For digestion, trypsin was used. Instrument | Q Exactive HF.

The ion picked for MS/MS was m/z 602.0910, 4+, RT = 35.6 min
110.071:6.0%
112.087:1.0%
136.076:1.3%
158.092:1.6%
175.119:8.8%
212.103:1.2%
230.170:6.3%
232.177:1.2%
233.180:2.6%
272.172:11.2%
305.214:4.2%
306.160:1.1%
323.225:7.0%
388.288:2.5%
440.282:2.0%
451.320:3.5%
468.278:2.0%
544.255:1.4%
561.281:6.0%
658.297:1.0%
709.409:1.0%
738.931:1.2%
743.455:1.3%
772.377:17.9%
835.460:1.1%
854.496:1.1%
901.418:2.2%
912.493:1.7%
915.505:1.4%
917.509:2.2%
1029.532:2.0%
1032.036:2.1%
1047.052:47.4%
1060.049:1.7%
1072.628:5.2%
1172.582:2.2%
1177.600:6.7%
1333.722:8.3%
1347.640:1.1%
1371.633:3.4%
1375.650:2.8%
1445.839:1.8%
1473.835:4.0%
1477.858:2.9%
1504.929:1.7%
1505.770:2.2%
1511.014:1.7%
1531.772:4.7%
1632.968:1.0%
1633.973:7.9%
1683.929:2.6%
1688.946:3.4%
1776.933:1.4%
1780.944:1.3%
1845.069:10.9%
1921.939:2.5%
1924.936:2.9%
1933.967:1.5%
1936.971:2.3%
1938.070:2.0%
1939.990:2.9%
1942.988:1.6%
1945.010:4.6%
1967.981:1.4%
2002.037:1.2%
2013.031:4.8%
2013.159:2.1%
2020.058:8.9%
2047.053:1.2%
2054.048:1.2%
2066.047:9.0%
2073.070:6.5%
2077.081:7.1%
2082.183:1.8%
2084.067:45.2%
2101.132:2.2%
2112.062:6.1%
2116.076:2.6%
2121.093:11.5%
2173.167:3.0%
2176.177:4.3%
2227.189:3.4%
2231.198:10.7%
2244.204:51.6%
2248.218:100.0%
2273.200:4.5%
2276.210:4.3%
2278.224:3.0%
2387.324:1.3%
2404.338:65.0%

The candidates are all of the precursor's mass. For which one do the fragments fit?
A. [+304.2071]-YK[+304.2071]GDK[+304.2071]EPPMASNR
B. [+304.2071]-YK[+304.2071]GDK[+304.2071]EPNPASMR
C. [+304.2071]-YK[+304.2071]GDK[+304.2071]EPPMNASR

Answer: B ([+304.2071]-YK[+304.2071]GDK[+304.2071]EPNPASMR). The number of matched b and y ions is 11 for A, 14 for B and 11 for C.

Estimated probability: 0.99
Peaks accounted for: immonium R-NH3 112.087 | immonium Y 136.076 | y1-NH3 158.092 | y1 175.119 | intact tag 305.214 | y2 306.160 | a1 440.282 | b1 468.278 | y5-NH3 544.255 | y5 561.281 | y6-NH3 658.297 | y7 772.377 | y8 901.418 | b4 1072.628 | y9 1333.722 | b5 1504.929 | y11 1505.770 | b6 1633.973 | b8 1845.069 | y12 1938.070 | b10 2013.159 | b11-H2O 2082.183